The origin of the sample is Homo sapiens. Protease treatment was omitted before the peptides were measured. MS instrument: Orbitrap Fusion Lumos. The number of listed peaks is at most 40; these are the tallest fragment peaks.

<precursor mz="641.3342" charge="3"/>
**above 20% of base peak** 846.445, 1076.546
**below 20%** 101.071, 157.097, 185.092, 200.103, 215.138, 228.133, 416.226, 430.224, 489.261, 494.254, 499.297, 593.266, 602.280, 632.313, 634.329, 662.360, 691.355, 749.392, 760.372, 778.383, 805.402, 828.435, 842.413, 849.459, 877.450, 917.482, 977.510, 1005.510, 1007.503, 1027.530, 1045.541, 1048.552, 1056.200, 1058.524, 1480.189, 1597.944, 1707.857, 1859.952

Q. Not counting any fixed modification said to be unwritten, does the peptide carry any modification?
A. Negative.

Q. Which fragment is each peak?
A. y2 +PV at 215.14 | y5 +GAR at 499.30 | y6 +Y at 662.36 | y7 +S at 749.39 | y8 +P at 846.45 | y9 +A at 917.48 | y10 +Q at 1045.54 | b5 at 634.33 | b6 +G at 691.36 | b7 +S at 778.38 | b8 +V at 877.45 | b9 +Q at 1005.51 | b10 +A at 1076.55 | b16 at 1707.86 | y8-H2O at 828.44 | y10-H2O at 1027.53 | b7-H2O at 760.37 | b8-H2O²⁺ at 430.22 | b9-H2O²⁺ at 494.25 | a8 at 849.46 | a9 at 977.51 | a10 at 1048.55 | internal PS-CO at 157.10 | internal PS at 185.09 | internal QA at 200.10 | internal VQ at 228.13 | internal PSYGAR at 632.31 | immonium Q at 101.07

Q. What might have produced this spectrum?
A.
* NYRSLGSVQAPSYGARPV - 99%

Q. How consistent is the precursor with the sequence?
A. m/z calculated: 641.3341. Resulting error: +0.1 ppm.